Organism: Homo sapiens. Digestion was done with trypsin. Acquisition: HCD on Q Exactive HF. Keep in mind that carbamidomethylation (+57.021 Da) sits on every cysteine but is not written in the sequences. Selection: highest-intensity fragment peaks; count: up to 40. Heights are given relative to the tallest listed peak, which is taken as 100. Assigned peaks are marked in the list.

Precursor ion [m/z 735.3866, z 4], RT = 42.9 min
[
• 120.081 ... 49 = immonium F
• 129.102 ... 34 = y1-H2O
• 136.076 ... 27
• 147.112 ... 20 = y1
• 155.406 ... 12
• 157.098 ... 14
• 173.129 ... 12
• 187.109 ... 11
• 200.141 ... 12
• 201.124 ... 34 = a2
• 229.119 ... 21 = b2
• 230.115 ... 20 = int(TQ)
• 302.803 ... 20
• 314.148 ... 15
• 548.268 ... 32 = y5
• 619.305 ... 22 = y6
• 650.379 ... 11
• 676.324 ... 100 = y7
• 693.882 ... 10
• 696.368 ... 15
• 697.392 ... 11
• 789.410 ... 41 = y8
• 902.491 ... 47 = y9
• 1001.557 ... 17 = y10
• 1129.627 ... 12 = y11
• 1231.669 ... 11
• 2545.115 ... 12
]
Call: VETNMAFSPFSIASLLTQVLLGAGENTK
Est. probability: 90%
Modifications: none | Elemental formula: C131H212N32O42S | Calculated monoisotopic mass: 2937.5158 Da | Mass error: +0.5 ppm | Intensity explained: 70% | Bonds covered: 9 of 27 | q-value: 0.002 | Species: Homo sapiens | Order not shown by the fragments: V1-E2, T3-T17, G24-T27